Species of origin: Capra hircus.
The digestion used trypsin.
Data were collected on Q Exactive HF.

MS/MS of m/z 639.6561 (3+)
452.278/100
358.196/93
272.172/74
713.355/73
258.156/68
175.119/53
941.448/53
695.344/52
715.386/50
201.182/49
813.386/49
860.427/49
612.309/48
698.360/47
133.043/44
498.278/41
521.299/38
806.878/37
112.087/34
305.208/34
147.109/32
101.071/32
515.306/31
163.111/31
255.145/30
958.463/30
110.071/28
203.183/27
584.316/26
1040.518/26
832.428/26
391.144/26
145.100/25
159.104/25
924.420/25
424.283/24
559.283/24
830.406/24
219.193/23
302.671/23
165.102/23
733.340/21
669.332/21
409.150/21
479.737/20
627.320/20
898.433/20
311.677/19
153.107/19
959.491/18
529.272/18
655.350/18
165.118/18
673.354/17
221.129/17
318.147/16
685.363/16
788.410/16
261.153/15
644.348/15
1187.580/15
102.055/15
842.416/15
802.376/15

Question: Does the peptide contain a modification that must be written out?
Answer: Yes, the peptide is modified: an iTRAQ 8-plex tag on the N-terminus and carbamidomethylation on C2.

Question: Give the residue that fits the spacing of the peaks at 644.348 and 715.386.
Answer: Gap 71.038: alanine (A), residue mass 71.037.

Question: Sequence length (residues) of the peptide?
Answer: The peptide is 13 residues long.

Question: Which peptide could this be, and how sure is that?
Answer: [+304.2054]-FC[+57.0215]TFVQDAESRPR
Conf.: 99%

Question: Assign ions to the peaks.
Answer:
101.07: imm Q
102.06: imm E
112.09: imm R-NH3
133.04: imm C(cam)
175.12: y1
255.15: y2-NH3
258.16: y4++
272.17: y2
358.20: y6++
424.28: a1
452.28: b1
479.74: y8++
498.28: y4-NH3
515.31: y4
529.27: y9++
584.32: a2
612.31: b2
627.32: y5-NH3
644.35: y5
685.36: a3
695.34: b3-H2O
698.36: y6-NH3
713.36: b3
715.39: y6
733.34: y12++
813.39: y7-NH3
830.41: y7
832.43: a4
842.42: b4-H2O
860.43: b4
941.45: y8-NH3
958.46: y8
959.49: b5
1040.52: y9-NH3
1187.58: y10-NH3

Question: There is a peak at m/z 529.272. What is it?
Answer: m/z 529.272, ion y9++, the last 9 residues (VQDAESRPR), charge 2+.

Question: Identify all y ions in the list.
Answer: y1, y2, y4, y5, y6, y7, y8, y9 and y12.

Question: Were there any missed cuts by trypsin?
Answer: No missed cleavages.